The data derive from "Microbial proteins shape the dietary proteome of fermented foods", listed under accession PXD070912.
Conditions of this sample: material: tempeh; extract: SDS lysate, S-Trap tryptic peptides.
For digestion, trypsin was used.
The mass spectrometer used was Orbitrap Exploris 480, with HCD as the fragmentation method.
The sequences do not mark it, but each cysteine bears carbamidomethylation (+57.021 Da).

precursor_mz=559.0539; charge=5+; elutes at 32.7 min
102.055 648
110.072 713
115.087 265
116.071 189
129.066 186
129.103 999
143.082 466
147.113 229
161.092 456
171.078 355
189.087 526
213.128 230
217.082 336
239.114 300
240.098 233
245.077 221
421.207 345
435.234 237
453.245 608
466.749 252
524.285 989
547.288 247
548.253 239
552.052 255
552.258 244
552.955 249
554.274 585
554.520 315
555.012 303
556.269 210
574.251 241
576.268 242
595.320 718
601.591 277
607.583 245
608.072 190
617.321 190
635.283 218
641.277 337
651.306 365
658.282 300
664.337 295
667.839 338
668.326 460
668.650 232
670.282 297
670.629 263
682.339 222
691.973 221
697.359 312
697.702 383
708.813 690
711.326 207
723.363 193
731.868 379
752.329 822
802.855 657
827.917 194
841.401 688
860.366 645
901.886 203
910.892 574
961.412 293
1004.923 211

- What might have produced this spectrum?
  - HTTIAASTSTTDTSDAN[Deamidated]HHPTTEHEK 90%

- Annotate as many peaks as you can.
  imm E 102.055 | imm H 110.072 | int(AA-28) 115.087 | y1-18 129.103 | int(AA) 143.082 | y1 147.113 | int(ST-28) 161.092 | int(ST-18) 171.078 | int(ST) 189.087 | int(TD) 217.082 | b2 239.114 | y7^2 421.207 | b4-18 435.234 | b4 453.245 | b5 524.285 | b6 595.320 | y17^3 641.277 | y11^2 651.306 | b7-18 664.337 | y18^3 670.282 | y12^2 708.813 | y13^2 752.329 | y14^2 802.855 | y7 841.401 | y15^2 860.366 | y16-18^2 901.886 | y16^2 910.892 | y17^2 961.412 | y18^2 1004.923